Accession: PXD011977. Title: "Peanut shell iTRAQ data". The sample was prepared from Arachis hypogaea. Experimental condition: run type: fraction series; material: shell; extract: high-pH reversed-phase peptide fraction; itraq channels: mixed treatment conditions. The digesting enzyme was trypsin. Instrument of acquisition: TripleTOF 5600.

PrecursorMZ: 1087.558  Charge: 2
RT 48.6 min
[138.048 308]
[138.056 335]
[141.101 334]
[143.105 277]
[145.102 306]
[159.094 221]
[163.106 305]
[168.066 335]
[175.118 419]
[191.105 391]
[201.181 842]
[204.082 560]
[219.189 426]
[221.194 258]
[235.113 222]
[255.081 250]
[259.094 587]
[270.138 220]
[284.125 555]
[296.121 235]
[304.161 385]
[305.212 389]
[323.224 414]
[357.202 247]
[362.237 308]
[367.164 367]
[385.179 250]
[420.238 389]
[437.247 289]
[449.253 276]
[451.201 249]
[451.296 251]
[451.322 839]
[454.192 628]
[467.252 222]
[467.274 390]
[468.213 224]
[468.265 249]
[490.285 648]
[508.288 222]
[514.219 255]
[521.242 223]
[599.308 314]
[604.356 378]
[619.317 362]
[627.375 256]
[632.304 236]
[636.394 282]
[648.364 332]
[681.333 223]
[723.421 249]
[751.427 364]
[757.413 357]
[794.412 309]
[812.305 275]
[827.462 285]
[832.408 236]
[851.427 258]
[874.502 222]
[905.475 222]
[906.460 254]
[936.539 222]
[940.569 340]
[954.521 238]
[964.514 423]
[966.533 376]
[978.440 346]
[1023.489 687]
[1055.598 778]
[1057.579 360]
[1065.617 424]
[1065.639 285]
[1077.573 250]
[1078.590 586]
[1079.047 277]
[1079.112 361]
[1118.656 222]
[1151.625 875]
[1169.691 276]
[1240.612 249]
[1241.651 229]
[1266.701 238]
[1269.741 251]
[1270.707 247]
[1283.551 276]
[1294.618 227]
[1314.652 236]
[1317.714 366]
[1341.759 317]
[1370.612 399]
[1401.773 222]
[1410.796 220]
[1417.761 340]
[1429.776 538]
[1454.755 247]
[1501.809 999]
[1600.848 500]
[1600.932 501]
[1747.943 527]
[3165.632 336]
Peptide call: [+304.2054]-GQETSTN[+0.9840]SIASIFAWTR
Chance of being right: 0.30
Not ruled out: -
Measured neutral mass: 2173.101 Da
Identified fragments: 175.118 -> y1, 1151.625 -> y10, 1454.755 -> y13, 362.237 -> b1, 490.285 -> b2, 1023.489 -> b7, 1294.618 -> b10, 467.252 -> y8-H2O^2+, 1079.047 -> precursor-NH3^2+, 159.094 -> immonium W, 305.212 -> cleaved tag